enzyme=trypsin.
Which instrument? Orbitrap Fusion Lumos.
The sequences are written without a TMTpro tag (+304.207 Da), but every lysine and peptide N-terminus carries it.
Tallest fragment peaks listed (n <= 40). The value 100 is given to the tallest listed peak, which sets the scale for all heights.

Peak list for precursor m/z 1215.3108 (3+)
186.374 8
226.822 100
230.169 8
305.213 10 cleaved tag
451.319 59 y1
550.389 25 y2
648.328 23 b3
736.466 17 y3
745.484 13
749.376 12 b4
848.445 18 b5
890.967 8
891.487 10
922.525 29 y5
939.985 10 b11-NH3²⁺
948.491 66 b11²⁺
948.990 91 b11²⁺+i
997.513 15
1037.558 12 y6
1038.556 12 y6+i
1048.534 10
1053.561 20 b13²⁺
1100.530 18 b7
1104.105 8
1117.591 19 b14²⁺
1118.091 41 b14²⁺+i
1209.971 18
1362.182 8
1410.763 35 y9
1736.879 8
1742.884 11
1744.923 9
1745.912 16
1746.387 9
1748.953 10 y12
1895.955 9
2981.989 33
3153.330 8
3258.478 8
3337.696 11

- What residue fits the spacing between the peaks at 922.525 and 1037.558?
  The spacing of 115.033 matches aspartate (D), whose residue mass is 115.027.

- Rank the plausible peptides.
  NNDTVHDFTKDPIQPYIDGEWVK
Reliability: 99%

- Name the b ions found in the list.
  b3, b4, b5, b7, b11, b13 and b14.

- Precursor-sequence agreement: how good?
  The calculated m/z is 1215.3119, so the error is -0.9 ppm.

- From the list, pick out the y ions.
  y1, y2, y3, y5, y6, y9 and y12.

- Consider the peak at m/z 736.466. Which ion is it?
  m/z 736.466 = y3; the last 3 residues (WVK), charge 1+.